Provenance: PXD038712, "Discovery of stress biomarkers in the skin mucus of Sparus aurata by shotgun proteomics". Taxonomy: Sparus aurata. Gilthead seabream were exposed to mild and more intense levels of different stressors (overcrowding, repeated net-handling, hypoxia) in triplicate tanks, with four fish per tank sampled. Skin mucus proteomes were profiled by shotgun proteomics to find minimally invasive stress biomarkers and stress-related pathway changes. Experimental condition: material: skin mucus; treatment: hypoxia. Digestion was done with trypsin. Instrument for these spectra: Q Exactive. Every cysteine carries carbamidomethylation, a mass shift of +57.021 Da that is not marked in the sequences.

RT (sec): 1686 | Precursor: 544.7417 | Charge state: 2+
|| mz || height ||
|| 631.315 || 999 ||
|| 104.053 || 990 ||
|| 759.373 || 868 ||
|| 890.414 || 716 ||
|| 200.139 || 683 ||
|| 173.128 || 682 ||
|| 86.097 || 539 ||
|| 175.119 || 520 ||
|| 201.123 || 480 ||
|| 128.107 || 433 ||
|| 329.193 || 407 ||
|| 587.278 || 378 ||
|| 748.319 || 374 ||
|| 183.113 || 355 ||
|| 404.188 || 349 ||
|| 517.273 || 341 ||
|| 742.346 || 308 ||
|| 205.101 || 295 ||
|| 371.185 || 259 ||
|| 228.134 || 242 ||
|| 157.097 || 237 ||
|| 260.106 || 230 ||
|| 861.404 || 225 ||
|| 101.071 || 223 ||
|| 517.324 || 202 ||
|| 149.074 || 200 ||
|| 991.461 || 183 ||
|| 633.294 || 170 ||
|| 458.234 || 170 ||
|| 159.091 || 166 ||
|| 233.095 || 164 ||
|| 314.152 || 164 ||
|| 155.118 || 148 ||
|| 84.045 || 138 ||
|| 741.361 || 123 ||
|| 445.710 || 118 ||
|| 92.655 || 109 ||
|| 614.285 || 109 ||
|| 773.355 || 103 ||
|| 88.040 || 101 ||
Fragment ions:
| m/z | ion |
|---|---|
| 175.119 | y1+ |
| 329.193 | y3+ |
| 587.278 | y5+ |
| 458.234 | y4+ |
| 159.091 | imm. W |
| 84.045 | imm. E-H2O |
| 773.355 | y6+ |
Likeliest peptide: GSGGGWEEPGR
How sure: fairly confident, 90%
Modifications: none
Theoretical neutral mass: 1087.4683 Da
Error: +0.5 ppm
Share of listed intensity explained: 14%
Source protein: Desmoplakin b (LOC115591463, A0A671W225)
Location: 198-208
Taxon: Sparus aurata
Precursor neutral mass: 1087.469 Da
Residues whose order the peaks leave open: G1-G5, P9-G10